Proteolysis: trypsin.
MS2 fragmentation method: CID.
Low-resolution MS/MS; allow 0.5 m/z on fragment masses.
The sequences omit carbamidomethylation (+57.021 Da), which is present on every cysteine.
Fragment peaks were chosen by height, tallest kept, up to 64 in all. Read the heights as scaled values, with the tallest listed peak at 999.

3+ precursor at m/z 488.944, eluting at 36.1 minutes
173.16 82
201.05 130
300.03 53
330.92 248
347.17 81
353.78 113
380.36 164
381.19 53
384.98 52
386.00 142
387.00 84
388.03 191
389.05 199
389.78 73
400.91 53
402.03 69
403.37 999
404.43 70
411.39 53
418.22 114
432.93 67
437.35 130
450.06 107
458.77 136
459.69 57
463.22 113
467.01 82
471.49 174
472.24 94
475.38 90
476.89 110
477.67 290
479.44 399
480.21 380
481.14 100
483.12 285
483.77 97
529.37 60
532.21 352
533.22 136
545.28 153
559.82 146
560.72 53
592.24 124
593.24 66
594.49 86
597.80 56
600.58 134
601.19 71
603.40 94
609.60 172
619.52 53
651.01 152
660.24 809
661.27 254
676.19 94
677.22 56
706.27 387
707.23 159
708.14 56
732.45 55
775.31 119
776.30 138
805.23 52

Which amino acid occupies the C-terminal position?
Lysine [K].

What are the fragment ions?
y(6)²⁺	330.92
y(3)	347.17
b(6)²⁺	353.78
y(7)²⁺	380.36
b(7)²⁺	403.37
y(4)	418.22
y(8)²⁺	437.35
b(4)	463.22
p-H2O³⁺	483.12
y(5)	532.21
y(5) iso1	533.22
b(10)²⁺	559.82
b(5)	592.24
b(11)²⁺	603.40
y(6)	660.24
y(6) iso1	661.27
b(6)	706.27
b(6) iso1	707.23
b(7)	805.23

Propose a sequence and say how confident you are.
HIVLENVQNASLK [confident]